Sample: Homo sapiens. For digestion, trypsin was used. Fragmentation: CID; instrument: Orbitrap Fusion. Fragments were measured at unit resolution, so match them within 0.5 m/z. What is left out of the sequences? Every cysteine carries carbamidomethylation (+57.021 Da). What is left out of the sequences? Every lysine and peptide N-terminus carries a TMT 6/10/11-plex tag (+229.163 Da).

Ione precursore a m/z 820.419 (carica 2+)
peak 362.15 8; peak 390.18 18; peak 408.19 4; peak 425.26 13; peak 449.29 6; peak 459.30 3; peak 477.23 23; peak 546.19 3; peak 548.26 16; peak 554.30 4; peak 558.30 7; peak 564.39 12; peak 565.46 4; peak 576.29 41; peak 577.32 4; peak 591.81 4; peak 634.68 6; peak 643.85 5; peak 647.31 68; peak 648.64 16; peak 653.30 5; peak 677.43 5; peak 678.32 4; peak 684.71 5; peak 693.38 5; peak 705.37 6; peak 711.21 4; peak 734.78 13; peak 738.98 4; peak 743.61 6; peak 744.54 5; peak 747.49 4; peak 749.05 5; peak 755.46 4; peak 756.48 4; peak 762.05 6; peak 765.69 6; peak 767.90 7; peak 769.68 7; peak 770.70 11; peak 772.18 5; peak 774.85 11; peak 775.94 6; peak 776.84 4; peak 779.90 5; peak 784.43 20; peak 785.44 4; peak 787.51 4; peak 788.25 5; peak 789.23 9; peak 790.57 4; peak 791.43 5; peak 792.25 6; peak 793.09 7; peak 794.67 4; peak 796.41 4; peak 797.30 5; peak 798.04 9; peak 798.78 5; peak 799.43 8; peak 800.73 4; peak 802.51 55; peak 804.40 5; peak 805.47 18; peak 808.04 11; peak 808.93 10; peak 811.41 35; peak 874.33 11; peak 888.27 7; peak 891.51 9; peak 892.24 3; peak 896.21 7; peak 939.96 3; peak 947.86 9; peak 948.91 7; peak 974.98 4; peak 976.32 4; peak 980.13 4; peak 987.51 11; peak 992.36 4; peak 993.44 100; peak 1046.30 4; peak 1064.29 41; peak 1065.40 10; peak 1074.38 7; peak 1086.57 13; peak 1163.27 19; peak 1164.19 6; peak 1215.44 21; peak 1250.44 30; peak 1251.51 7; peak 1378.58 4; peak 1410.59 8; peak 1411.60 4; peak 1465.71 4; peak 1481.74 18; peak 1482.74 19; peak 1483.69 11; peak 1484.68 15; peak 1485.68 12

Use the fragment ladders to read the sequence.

With a charge of 2+, the precursor at m/z 820.419 amounts to 1638.823 Da as a neutral molecule.

y series, C-terminal end first, starting from the mass of water plus a proton (19.018):
y 425.26: +406.24 = an unresolved gap
y 554.30: +129.04 = E
y 653.30: +99.00 = V
y 993.44: +340.14 = an unresolved gap
y 1250.44: +257.00 = possibly A + W, or C(+57.02) + P, or E + Q, or R + T (order not shown)
Subtracting the last y ion from MH+: 389.39 = C(+57.02) with the terminal +229.16

b ladder from the N-terminus, baseline proton = 1.007:
b1 390.18: +389.17 = C(+57.02) with the terminal +229.16
b2 477.23: +87.05 = S
b3 576.29: +99.06 = V
b4 647.31: +71.02 = A
b 987.51: +340.20 = an unresolved gap
b 1086.57: +99.06 = V
b 1378.58: +292.01 = possibly E + Y (order not shown)
b 1465.71: +87.13 = S
MH+ - H2O - last b ion: 156.11 = R

From b 1378.58, y 425.26 and the neutral mass: 163.00 = Y

Together the steps give CSVA{340.20}VEYSR, with each open stretch written as its mass.

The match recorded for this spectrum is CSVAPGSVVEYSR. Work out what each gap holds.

340.20 = PGSV (calculated 340.175)
The whole peptide comes to 1638.824 Da, against 1638.823 measured.

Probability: 99%
Peaks accounted for:
425.26 → y3 +YSR
554.30 → y4 +E
653.30 → y5 +V
993.44 → y9
1250.44 → y12 +SVA
390.18 → b1 +C
477.23 → b2 +S
576.29 → b3 +V
647.31 → b4 +A
987.51 → b8
1086.57 → b9 +V
1378.58 → b11 +EY
1465.71 → b12 +S
408.19 → y3-NH3
459.30 → b2-H2O
558.30 → b3-H2O
362.15 → a1
449.29 → a2
548.26 → a3
811.41 → precursor-H2O++
577.32 → b3 13C
1251.51 → y12 13C